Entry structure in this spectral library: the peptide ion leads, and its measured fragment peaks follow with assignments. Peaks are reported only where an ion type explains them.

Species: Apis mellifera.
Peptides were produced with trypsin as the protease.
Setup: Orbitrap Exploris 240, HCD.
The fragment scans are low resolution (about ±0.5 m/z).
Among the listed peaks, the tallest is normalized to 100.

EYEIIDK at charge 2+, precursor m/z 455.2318
[
102.10	48 <a1>
129.17	40 <y1-H2O>
136.19	78 <imm. Y>
147.20	66 <y1>
262.20	100 <y2>
265.14	36 <a2>
275.14	18 <b2-H2O>
293.18	11 <b2>
375.27	46 <y3>
376.24	11 <y3 13C>
404.22	10 <b3-H2O>
488.34	19 <y4>
599.43	12 <y5-H2O>
617.43	12 <y5>
]
Certainty: 99%

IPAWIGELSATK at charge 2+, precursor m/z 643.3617
[
129.16	35 <y1-H2O>
130.15	51 <y1-NH3>
147.19	41 <y1>
159.18	100 <imm. W>
183.23	32 <a2>
211.20	37 <b2>
248.24	24 <y2>
282.18	27 <b3>
301.21	25 <y3-H2O>
406.27	27 <y4>
440.35	44 <a4>
468.26	26 <b4>
705.45	71 <y7>
706.44	27 <y7 13C>
818.51	39 <y8>
1004.60	41 <y9>
1005.66	23 <y9 13C>
1075.64	28 <y10>
1076.67	22 <y10 13C>
]
Certainty: 99%